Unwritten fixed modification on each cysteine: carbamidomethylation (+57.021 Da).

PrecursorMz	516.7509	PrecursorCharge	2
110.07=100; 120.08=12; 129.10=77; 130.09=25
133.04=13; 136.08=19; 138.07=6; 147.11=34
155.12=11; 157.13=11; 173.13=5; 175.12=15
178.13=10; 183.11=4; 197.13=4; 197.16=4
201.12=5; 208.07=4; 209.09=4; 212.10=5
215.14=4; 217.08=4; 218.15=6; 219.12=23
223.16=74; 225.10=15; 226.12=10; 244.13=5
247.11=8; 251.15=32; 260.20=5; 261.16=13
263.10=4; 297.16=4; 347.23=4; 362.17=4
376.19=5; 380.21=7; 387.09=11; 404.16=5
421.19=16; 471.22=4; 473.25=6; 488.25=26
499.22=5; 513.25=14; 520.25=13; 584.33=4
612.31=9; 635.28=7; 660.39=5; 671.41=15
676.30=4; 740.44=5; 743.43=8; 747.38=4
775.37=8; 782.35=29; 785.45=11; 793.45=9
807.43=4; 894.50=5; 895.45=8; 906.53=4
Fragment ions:
ion	m/z
y1	147.11
y2	261.16
y3	421.19
y4	520.25
y5	635.28
y6	782.35
b2	251.15
b4	513.25
b5	612.31
y1-H2O	129.10
y1-NH3	130.09
y2-NH3	244.13
y3-NH3	404.16
b3-H2O	380.21
a2	223.16
int FD	263.10
int FDV	362.17
int IFD	376.19
H immonium	110.07
F immonium	120.08
C(cam) immonium	133.04
Top hit: HIFDVCNK
Reliability: firm, 99%
Formula: C45H69N13O13S | Mass error: +1.4 ppm | Explained intensity: 60% | Cleavages seen: 6 of 7 | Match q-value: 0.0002 | Measured neutral mass: 1031.487 Da | Order taken from the database: H1-I2

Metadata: Cleavage enzyme: trypsin. MS2 spectra: HCD, acquired on Orbitrap Exploris 480.